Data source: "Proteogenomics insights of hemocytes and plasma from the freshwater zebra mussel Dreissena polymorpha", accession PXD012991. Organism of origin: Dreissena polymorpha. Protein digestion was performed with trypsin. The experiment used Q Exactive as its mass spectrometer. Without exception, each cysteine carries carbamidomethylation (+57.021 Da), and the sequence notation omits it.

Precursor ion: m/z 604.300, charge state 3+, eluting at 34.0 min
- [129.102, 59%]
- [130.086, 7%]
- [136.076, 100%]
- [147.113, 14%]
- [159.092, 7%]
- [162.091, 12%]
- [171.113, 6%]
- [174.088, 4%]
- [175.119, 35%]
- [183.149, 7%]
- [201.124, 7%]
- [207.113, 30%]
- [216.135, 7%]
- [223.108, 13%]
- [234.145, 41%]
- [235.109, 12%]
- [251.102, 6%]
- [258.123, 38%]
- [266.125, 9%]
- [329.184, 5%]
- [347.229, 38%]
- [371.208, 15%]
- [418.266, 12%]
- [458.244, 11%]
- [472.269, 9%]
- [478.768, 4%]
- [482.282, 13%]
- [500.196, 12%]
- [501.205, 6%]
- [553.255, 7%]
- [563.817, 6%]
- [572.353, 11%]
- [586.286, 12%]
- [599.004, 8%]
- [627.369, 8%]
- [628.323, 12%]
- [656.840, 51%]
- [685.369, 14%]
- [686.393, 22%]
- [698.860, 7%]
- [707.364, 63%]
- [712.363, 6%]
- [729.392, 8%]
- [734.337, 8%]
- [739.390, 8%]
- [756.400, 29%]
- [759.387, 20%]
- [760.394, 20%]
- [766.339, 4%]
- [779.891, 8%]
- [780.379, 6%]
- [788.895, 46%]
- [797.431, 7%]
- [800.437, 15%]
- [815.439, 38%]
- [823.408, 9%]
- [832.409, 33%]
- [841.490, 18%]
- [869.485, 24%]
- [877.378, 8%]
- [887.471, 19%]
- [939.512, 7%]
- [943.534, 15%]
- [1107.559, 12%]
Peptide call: FSYTGGNQSIEQPARR
Certainty: 99%
Modifications: none
Molecular formula: C77H119N25O26
Bond coverage: 10 of 15
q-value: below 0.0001
Organism: Dreissena polymorpha
What each peak is: {"y1": 175.119, "y5": 627.369, "y6": 756.400, "y7": 869.485, "y8 2+": 478.768, "y11 2+": 628.323, "y12 2+": 656.840, "y13 2+": 707.364, "y14 2+": 788.895, "y15 2+": 832.409, "b2": 235.109, "y4-NH3": 482.282, "y6-NH3": 739.390, "y8-NH3": 939.512, "y13-NH3 2+": 698.860, "y14-H2O 2+": 779.891, "y14-NH3 2+": 780.379, "y15-H2O 2+": 823.408, "a2": 207.113, "internal SI": 201.124, "internal SY-CO": 223.108, "internal SY": 251.102, "internal QSI": 329.184, "immonium Y": 136.076}
Probable co-eluting peptide: VDRTNVALKENGVQLR/3 at m/z 604.67, with y5 572.353, y6 686.393, y7 815.439, y8 943.534